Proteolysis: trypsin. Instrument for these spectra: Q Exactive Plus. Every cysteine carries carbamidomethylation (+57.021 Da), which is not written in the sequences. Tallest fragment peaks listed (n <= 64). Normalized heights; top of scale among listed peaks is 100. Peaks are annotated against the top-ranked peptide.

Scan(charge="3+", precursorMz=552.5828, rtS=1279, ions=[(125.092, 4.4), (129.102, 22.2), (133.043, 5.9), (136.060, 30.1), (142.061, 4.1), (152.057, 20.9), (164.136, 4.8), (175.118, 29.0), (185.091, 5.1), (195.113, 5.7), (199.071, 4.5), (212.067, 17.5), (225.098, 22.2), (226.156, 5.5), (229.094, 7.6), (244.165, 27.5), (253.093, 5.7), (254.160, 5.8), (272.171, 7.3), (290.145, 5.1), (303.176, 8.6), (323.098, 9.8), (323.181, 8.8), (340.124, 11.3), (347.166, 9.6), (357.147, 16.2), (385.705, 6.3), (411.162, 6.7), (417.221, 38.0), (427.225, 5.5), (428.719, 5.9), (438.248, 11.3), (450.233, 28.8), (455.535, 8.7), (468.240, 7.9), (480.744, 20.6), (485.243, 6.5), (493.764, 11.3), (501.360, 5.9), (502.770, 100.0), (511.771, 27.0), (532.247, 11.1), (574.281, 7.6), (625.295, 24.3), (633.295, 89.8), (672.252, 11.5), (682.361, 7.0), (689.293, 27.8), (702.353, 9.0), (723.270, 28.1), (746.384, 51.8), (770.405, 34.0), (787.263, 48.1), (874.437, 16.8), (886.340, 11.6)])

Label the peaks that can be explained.
129.10: b2²⁺; 226.16: y2-H2O; 244.17: y2; 385.71: b7²⁺; 411.16: y3; 427.23: y4-H3PO4; 672.25: y5; 689.29: y6-H3PO4; 723.27: y6-CH4SO; 770.41: b7; 787.26: y6; 886.34: y7

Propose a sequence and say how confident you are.
  KKAEPSEVDM[Oxidation]NS[Phospho]PK, 99%

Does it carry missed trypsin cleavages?
2 (after K1 and K2).